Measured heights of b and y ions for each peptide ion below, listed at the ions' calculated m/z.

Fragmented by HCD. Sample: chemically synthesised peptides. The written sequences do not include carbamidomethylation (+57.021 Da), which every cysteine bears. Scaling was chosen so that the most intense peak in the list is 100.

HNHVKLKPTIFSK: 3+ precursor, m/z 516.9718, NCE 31
692.398 | 100 [y6]
147.113 | 47 [y1]
429.259 | 42 [b7++]
252.109 | 39 [b2]
234.145 | 28 [y2]
488.236 | 27 [b4]
346.703 | 24 [y6++]
706.425 | 20 [y12++]
649.403 | 20 [y11++]
365.211 | 20 [b6++]
820.493 | 17 [y7]
389.168 | 16 [b3]
381.213 | 16 [y3]
616.331 | 14 [b5]
729.415 | 13 [b6]
933.577 | 13 [y8]
658.385 | 12 [b11++]
308.669 | 10 [b5++]
701.901 | 9 [b12++]
584.851 | 8 [b10++]
410.750 | 8 [y7++]
1061.672 | 7 [y9]
595.345 | 7 [y5]

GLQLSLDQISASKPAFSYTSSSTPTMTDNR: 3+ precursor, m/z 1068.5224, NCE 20
1118.513 | 100 [y21++]
834.377 | 80 [y7]
1039.478 | 61 [y19++]
1396.656 | 59 [y26++]
1296.598 | 54 [y24++]
1109.489 | 53 [y10]
1297.569 | 47 [y12]
299.171 | 45 [b3]
1453.198 | 44 [y27++]
968.541 | 43 [b9]
1175.055 | 39 [y22++]
1022.457 | 39 [y9]
1353.140 | 38 [y25++]
931.915 | 37 [y17++]
1196.521 | 33 [y11]
935.425 | 30 [y8]
995.962 | 27 [y18++]
499.287 | 24 [b5]
1074.997 | 21 [y20++]
855.457 | 17 [b8]
412.255 | 17 [b4]
505.237 | 16 [y4]
289.162 | 14 [y2]
612.372 | 13 [b6]
175.119 | 13 [y1]

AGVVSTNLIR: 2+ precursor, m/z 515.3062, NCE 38
703.410 | 100 [y6]
228.134 | 53 [b3]
802.478 | 47 [y7]
616.378 | 38 [y5]
175.119 | 22 [y1]
515.330 | 22 [y4]
288.203 | 6 [y2]
401.287 | 5 [y3]
129.066 | 5 [b2]
327.203 | 3 [b4]
958.568 | 2 [y9]
901.547 | 2 [y8]
414.235 | 1 [b5]
401.743 | 1 [y7++]
308.692 | 1 [y5++]
451.277 | 1 [y8++]

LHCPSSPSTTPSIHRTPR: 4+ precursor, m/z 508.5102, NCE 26
450.581 | 100 [y12+++]
626.841 | 84 [y11++]
482.278 | 80 [y8++]
675.368 | 78 [y12++]
583.325 | 62 [y10++]
682.298 | 34 [b6]
411.181 | 33 [b3]
532.802 | 25 [y9++]
666.379 | 25 [y5]
251.150 | 20 [b2]
321.854 | 10 [y8+++]
595.266 | 9 [b5]
718.884 | 7 [y13++]
479.592 | 4 [y13+++]
484.219 | 3 [b9++]
298.136 | 3 [b5++]
175.119 | 2 [y1]
341.652 | 2 [b6++]